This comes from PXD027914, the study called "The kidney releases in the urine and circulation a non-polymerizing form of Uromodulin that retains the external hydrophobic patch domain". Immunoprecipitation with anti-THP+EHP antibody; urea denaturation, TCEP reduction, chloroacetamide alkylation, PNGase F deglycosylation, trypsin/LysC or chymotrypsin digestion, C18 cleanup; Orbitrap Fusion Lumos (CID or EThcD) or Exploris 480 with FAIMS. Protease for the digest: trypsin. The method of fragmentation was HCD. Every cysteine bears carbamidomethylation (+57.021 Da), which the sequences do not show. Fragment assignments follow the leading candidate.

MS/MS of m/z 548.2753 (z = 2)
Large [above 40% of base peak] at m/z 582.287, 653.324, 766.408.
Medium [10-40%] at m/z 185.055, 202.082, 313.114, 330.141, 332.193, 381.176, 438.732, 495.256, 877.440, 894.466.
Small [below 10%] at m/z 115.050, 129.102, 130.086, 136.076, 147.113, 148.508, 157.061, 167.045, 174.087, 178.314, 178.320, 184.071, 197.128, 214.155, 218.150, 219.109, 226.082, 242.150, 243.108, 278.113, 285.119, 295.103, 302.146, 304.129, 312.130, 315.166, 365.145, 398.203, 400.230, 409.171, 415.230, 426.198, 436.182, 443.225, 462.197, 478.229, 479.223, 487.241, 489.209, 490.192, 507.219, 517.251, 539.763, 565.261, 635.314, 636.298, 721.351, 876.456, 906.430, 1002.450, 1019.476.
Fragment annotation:
- y1+ +K, 147.113
- y2+ +A, 218.150
- y3+ +N, 332.193
- y4+ +Y, 495.256
- y5+ +S, 582.287
- y6+ +A, 653.324
- y7+ +L, 766.408
- y8+ +Q, 894.466
- b2+ +SN, 202.082
- b3+ +Q, 330.141
- b4+ +L, 443.225
- y1-H2O+, 129.102
- y1-NH3+, 130.086
- y3-NH3+, 315.166
- y4-NH3+, 478.229
- y5-NH3+, 565.261
- y6-H2O+, 635.314
- y6-NH3+, 636.298
- y8-H2O+, 876.456
- y8-NH3+, 877.440
- y8-H2O++, 438.732
- b2-H2O+, 184.071
- b2-NH3+, 185.055
- b3-H2O+, 312.130
- b3-NH3+, 313.114
- b4-NH3+, 426.198
- a2+, 174.087
- a3+, 302.146
- a4+, 415.230
- parent-NH3++, 539.763
- int. QL-CO, 214.155
- int. QL, 242.150
- int. NQ, 243.108
- int. YN, 278.113
- int. SYN, 365.145
- int. ASYN, 436.182
- immonium Y, 136.076
Plausible peptides: {"SNQLASYNAK": "99%"}
PTMs: none
Formula: C46H74N14O17
Calculated monoisotopic mass: 1094.5356 Da
Error: +0.4 ppm
Matched intensity: 81%